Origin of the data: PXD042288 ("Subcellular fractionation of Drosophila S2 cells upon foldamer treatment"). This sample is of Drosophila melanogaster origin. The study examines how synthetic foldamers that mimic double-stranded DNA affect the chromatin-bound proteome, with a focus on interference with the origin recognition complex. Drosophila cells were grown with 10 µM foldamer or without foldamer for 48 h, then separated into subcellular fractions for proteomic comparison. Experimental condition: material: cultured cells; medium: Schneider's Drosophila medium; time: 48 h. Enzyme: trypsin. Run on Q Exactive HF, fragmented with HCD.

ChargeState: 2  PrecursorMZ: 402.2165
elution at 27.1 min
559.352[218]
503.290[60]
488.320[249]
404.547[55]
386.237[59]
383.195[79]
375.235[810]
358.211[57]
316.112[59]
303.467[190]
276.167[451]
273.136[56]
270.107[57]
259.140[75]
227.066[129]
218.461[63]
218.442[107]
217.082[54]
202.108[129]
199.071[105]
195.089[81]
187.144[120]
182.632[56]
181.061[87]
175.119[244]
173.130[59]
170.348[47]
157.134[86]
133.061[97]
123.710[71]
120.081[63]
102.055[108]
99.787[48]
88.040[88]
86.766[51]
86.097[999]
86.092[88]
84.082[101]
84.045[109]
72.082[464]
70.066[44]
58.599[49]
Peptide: EDALVTR [very strong, 99%]
Modified residues: none | Elemental formula: C33H58N10O13 | Monoisotopic mass: 802.4185 Da | Explained intensity: 66% | Bond coverage: 5 of 6 | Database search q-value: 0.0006 | Measured neutral mass: 802.418 Da
Fragment assignments:
immonium V	72.082
immonium E-H2O	84.045
immonium L/I	86.097
immonium D	88.040
a1	102.055
y1	175.119
a2	217.082
b2-H2O	227.066
y2-NH3	259.140
y2	276.167
b3	316.112
y3-NH3	358.211
y3	375.235
y4	488.320
y5	559.352